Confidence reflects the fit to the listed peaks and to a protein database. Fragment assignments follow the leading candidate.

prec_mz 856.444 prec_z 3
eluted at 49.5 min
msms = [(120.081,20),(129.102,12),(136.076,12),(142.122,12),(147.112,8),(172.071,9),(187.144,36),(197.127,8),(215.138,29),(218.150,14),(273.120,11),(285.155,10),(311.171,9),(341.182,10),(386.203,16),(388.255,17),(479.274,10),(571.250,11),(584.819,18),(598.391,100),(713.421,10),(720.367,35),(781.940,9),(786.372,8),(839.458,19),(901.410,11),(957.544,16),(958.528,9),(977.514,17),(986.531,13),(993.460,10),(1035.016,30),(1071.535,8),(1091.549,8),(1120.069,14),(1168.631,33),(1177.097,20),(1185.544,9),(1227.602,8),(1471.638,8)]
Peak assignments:
- 147.112: y1
- 218.150: y2
- 388.255: y4
- 598.391: y6
- 713.421: y7
- 957.544: y9
- 479.274: y9++
- 1168.631: y12
- 584.819: y12++
- 781.940: y15++
- 839.458: y16++
- 977.514: y18++
- 1035.016: y19++
- 1091.549: y20++
- 1120.069: y21++
- 1177.097: y22++
- 1227.602: y23++
- 215.138: b2
- 386.203: b4
- 129.102: y1-H2O
- 197.127: b2-H2O
- 311.171: b3-H2O
- 187.144: a2
- 172.071: internal NG
- 273.120: internal TNG
- 285.155: internal NGL
- 571.250: internal PGGPFD
- 120.081: immonium F
First choice: ITNGLDFEDKLH[+15.9949]PGGPFDPLGLAK (moderate)
Neutral mass: 2566.310 Da

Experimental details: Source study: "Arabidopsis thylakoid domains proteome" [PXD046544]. This sample is of Arabidopsis thaliana origin. Conditions of this sample: strain: Col-0; genotype: wild type; material: thylakoid grana fraction. Peptides were produced with trypsin as the protease. How were the spectra acquired? On Q Exactive, using HCD.